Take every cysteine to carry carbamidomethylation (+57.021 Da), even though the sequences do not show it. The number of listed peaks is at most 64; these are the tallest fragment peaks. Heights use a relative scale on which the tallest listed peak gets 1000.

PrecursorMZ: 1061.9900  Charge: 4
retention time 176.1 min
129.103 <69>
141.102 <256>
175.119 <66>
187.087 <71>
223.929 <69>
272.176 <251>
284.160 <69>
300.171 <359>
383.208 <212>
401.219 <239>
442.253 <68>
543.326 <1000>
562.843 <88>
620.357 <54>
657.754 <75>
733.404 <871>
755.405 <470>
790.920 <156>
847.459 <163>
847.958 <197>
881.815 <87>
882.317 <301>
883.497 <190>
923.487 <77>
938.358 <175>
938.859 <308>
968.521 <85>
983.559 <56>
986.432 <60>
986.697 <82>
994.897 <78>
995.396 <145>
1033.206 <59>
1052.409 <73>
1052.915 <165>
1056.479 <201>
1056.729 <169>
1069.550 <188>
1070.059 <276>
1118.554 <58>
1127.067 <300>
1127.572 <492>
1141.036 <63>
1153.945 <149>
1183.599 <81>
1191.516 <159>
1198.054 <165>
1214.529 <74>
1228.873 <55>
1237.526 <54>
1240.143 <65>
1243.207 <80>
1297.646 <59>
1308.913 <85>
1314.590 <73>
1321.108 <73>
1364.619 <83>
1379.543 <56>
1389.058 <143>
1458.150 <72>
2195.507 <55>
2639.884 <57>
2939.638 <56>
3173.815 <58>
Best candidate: [Acetyl]-LWTLSANDMEDDSMDLIDSDELLDPEDLKKPDPASLR
Certainty: strong, 90%
Alternatives: none close
Molecular formula: C181H286N44O69S2
Precursor error: -8.4 ppm
Matched intensity: 54%
Bond coverage: 14 of 36
Source protein: Anamorsin (CIAPIN1, Q6FI81)
Order taken from the database: L1-D15, S19-D20, E21-L22, P25-E26, L28-K29, P31-D32, P33-L36
Marked peaks: 543.326: y5 | 733.404: y13++ | 1127.572: y20++ iso1 | 755.405: y7 | 1127.067: y20++ | 1070.059: y19++ iso1 | 401.219: internal-WTL | 383.208: internal-WTL-H2O | 1056.479: b9-H2O | 847.958: y15++ iso1 | 883.497: y8 | 1069.550: y19++ | 847.459: y15++ | 790.920: y14++ | 562.843: y10++ | 968.521: y17++ | 1183.599: y21++ | 442.253: y8++ | 175.119: y1 | 1240.143: y22++ | 1118.554: y20-NH3++ | 620.357: y11++

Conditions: Origin (species): Homo sapiens. Sample conditions: strain: K562; material: cytoplasmic fraction; extract: total protein; method: nanoLC-MS/MS Q Exactive Plus, data-dependent. Digestion of the proteins employed trypsin. Fragmentation was done with HCD.